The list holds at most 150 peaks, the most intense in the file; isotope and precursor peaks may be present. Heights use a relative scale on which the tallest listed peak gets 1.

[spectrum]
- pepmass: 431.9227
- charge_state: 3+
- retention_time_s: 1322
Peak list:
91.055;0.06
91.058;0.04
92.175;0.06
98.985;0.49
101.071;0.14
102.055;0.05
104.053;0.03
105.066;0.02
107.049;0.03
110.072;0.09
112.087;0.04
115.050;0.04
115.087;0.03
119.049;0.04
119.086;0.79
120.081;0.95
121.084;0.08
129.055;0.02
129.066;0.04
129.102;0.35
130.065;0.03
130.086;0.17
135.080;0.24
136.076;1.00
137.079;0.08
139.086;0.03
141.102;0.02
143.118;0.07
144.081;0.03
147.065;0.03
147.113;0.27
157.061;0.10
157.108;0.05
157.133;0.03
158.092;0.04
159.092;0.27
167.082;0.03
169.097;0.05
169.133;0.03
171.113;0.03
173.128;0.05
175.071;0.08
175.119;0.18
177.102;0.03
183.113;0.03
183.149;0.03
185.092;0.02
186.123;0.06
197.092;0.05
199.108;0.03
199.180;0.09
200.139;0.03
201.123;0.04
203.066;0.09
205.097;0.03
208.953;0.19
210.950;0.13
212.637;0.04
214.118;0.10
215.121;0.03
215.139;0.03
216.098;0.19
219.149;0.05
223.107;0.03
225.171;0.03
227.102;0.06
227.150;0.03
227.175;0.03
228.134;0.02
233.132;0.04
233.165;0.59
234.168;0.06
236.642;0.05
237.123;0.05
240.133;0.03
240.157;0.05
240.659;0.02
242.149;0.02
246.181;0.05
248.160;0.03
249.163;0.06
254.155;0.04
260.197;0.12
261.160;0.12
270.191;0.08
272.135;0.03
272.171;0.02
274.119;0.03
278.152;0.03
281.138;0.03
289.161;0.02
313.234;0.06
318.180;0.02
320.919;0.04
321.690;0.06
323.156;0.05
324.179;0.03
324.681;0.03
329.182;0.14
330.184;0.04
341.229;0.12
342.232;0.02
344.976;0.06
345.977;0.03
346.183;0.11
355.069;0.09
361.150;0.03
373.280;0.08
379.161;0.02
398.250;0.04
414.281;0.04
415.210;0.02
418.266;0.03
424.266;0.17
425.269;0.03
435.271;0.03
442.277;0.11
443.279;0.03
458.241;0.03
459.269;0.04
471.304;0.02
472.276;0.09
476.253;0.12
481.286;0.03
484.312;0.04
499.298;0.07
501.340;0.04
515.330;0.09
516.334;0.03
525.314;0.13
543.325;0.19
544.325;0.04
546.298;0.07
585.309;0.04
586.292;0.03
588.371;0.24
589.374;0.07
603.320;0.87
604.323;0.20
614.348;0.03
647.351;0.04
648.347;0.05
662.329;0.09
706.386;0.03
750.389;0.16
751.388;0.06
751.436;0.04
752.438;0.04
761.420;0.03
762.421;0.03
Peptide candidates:
- RIATTYSQLLK: near certain, 99%
Modifications: none | Elemental formula: C58H100N16O17 | Monoisotopic mass: 1292.7452 Da | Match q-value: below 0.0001 | Protein: ATP phosphoribosyltransferase (hisG, B6EJ87) | Protein's organism: Aliivibrio salmonicida | Neutral mass: 1292.746 Da | Order not fixed by the main ion series: R1-I2
Fragment matches: immonium Y at 136.076, y1-H2O at 129.102, y1 at 147.113, y5 at 588.371, b5 at 543.325, b4-H2O at 424.266, y1-NH3 at 130.086, immonium Q at 101.071, internal SQL at 329.182, b5-H2O at 525.314, b3 at 341.229, y2 at 260.197, b4 at 442.277, a5 at 515.330, immonium Y isotope at 137.079, b2 at 270.191, y3 at 373.280, y5 isotope at 589.374, a3 at 313.234, y6 at 751.436, b5 isotope at 544.325, y6 isotope at 752.438, y4-NH3 at 484.312, immonium R-NH3 at 112.087, y4 at 501.340, b4-H2O++ at 212.637, a4 at 414.281, internal SQL isotope at 330.184, b4 isotope at 443.279, b4-H2O isotope at 425.269, internal YSQ-H2O at 361.150, a5 isotope at 516.334, b6 at 706.386, internal YSQ at 379.161, b3 isotope at 342.232
Probable co-eluting peptide: LFGSIGNR [z=2] - y1 at 175.119, b2 at 261.160, y2 at 289.161, b3 at 318.180, y3 at 346.183, y4 at 459.269, y5 at 546.298, y6 at 603.320, y7 at 750.389

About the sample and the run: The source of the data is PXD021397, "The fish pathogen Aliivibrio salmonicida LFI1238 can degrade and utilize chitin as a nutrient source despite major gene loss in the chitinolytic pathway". Species: Aliivibrio salmonicida LFI1238. Conditions of this sample: strain: LFI1238; medium: minimal medium with 1% beta-chitin as sole carbon source; time: mid-exponential phase. Peptides were produced with trypsin as the protease. Spectra were acquired by HCD fragmentation; the instrument was Q Exactive.